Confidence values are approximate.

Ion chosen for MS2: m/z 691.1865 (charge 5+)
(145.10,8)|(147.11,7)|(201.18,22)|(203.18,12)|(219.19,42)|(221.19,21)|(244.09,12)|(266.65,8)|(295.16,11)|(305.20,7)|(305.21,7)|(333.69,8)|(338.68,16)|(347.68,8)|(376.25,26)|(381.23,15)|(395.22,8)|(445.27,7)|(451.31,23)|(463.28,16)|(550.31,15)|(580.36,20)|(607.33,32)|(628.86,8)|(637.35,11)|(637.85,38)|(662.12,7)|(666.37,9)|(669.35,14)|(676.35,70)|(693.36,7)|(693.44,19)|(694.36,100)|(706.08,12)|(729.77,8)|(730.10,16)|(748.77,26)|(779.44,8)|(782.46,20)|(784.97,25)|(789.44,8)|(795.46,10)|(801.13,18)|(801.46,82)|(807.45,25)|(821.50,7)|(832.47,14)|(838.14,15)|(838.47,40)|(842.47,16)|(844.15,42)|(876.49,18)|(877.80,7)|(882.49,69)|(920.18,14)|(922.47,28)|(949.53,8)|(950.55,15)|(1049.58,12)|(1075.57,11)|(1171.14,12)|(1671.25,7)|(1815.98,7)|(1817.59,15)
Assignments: 244.09 DQ internal, 305.21 intact tag, 376.25 b1+, 445.27 b2-H2O+, 451.31 y1+, 463.28 b2+, 550.31 b3+, 580.36 y2+, 607.33 b4+, 666.37 a5+, 676.35 b5-H2O+, 693.44 y3+, 694.36 b5+, 706.08 y9+++, 729.77 y10+++, 730.10 y10+++ M+1, 748.77 y11+++, 779.44 a6+, 782.46 y12+++, 784.97 y7++, 789.44 b6-H2O+, 801.46 y13+++, 807.45 b6+, 821.50 y4+, 842.47 y8++, 844.15 y14+++, 876.49 WK[iTRAQ8plex]EQ internal, 877.80 b17+++, 882.49 y15+++, 920.18 y16+++, 922.47 b7+, 950.55 y5+
Best match: [iTRAQ8plex]-ASSGSLDQGTGAK[iTRAQ8plex]DWK[iTRAQ8plex]EQLEK[iTRAQ8plex]
Est. probability: 99%
Modifications: an iTRAQ 8-plex tag on the N-terminus, an iTRAQ 8-plex tag on K13, an iTRAQ 8-plex tag on K16 and an iTRAQ 8-plex tag on K21
Theoretical neutral mass: 3450.9029 Da
Error: -2.0 ppm
Neutral mass: 3450.896 Da

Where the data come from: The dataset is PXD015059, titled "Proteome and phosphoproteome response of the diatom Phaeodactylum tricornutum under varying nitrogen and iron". The sample material stems from Phaeodactylum tricornutum. Recorded for this sample: material: cells; fraction: fraction 3. The instrument was LTQ Orbitrap Velos.